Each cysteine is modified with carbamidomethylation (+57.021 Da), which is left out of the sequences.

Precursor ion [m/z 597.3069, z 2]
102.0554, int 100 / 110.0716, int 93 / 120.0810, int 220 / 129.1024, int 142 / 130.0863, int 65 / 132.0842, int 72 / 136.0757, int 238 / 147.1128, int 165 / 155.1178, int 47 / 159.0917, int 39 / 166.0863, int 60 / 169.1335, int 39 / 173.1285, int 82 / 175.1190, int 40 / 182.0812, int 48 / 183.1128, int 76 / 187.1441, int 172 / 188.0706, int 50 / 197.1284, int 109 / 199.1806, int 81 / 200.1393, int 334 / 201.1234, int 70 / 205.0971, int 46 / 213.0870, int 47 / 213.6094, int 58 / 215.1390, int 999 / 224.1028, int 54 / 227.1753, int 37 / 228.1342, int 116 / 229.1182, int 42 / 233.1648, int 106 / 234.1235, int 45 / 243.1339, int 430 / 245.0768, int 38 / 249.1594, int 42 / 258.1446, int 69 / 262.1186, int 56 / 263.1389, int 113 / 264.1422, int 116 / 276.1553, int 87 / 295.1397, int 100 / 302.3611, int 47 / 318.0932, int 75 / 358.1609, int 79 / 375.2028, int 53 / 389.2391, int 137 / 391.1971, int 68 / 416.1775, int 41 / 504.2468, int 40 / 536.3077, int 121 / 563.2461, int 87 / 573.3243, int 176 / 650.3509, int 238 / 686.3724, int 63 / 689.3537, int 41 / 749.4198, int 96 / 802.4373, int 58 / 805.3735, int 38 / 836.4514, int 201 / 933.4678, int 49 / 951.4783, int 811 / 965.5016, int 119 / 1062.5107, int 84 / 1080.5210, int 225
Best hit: LQ[Deamidated]DSVNFLEK
Confidence: confident
Modifications: deamidation on Q2; Mass error: +1.4 ppm; Share of listed intensity explained: 59%; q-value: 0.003; Measured neutral mass: 1192.599 Da; Order taken from the database: none
Labelled peaks: imm E 102.0554, imm F 120.0810, y1-H2O 129.1024, y1-NH3 130.0863, y1 147.1128, a2 215.1390, int NF-CO 234.1235, b2 243.1339, int Q[Deamidated]D 245.0768, y2-H2O 258.1446, int NF 262.1186, y2 276.1553, b3 358.1609, int NFL 375.2028, y3 389.2391, int DSVN 416.1775, int NFLE 504.2468, y4 536.3077, y5 650.3509, y6 749.4198, b7 805.3735, y7 836.4514, y8-H2O 933.4678, y8 951.4783, y9-H2O 1062.5107, y9 1080.5210

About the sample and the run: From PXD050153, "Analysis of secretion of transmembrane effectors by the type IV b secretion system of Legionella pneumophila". In terms of species, the sample is from Legionella pneumophila. Digested with trypsin. Precursors were fragmented using HCD; instrument: Q Exactive.